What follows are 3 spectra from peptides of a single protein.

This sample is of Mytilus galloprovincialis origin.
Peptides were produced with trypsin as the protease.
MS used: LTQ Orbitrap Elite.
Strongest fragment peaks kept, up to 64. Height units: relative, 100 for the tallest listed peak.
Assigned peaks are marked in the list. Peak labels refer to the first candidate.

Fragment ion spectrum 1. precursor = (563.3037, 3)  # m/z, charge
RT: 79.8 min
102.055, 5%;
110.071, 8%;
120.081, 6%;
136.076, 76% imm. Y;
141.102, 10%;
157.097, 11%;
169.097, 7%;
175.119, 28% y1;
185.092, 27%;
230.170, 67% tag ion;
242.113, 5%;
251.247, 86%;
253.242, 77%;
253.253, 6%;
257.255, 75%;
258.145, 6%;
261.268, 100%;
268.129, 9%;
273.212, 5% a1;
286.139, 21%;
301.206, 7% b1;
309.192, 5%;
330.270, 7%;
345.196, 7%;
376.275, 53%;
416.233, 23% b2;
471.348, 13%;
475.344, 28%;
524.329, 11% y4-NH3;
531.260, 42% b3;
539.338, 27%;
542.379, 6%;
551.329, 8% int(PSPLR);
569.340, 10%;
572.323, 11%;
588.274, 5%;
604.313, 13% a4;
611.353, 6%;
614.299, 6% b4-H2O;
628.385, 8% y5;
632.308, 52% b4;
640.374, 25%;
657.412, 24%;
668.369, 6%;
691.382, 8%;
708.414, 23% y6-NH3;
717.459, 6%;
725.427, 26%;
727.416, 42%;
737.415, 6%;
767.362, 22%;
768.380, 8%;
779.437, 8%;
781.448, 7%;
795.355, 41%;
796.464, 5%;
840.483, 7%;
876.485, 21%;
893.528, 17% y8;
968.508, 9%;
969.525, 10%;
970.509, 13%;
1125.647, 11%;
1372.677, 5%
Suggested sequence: [+229.1629]-AN[+0.9840]DTYPAPSPLRR, 0.99

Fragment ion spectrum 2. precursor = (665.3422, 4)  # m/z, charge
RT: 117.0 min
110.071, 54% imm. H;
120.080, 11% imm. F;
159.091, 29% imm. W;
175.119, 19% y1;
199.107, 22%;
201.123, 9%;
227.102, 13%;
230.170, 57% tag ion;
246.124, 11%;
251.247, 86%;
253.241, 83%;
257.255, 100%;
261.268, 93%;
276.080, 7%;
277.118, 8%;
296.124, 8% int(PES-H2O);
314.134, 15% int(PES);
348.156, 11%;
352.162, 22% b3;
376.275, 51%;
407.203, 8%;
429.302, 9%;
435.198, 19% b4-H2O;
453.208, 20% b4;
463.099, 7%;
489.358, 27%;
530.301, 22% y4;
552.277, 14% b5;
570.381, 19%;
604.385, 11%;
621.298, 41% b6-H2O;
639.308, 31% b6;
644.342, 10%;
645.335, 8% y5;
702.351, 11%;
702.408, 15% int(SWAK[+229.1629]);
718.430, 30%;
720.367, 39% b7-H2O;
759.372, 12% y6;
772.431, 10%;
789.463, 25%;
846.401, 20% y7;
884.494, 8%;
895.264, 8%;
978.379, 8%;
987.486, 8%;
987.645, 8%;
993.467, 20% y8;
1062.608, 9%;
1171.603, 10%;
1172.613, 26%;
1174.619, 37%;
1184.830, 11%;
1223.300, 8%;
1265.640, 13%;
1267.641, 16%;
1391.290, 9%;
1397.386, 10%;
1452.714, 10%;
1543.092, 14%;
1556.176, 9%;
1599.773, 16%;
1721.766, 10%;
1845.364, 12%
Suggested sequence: VDHTVSVPESWAK[+229.1629]FSNDNIQR, 0.99

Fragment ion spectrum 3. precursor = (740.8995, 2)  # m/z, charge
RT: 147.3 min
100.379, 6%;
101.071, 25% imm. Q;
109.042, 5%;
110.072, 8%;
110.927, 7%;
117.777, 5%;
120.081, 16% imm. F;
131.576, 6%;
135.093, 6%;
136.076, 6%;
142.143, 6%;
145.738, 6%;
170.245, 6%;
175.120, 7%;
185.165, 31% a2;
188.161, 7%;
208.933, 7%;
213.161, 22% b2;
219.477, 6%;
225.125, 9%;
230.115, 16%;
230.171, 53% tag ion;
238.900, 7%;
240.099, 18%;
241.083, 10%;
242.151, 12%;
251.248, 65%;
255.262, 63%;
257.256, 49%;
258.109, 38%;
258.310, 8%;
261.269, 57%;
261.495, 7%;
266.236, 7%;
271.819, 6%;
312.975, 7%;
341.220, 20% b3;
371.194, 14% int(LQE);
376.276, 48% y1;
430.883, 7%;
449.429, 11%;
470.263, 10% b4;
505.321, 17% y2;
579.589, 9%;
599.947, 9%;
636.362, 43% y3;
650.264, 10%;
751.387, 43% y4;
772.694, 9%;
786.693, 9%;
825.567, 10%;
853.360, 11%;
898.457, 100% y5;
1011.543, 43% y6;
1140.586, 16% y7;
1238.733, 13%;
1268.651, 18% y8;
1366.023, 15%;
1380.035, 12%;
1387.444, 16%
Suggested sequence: VLQEIFDMEK[+229.1629], 0.99

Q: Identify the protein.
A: Tektin (MGAL_10B026084, A0A8B6GHQ1).

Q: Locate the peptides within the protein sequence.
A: ANDTYPAPSPLRR (73-85), VDHTVSVPESWAKFSNDNIQR (342-362), VLQEIFDMEK (420-429).

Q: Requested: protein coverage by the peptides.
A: Coverage: 44 of 541 residues, 8%.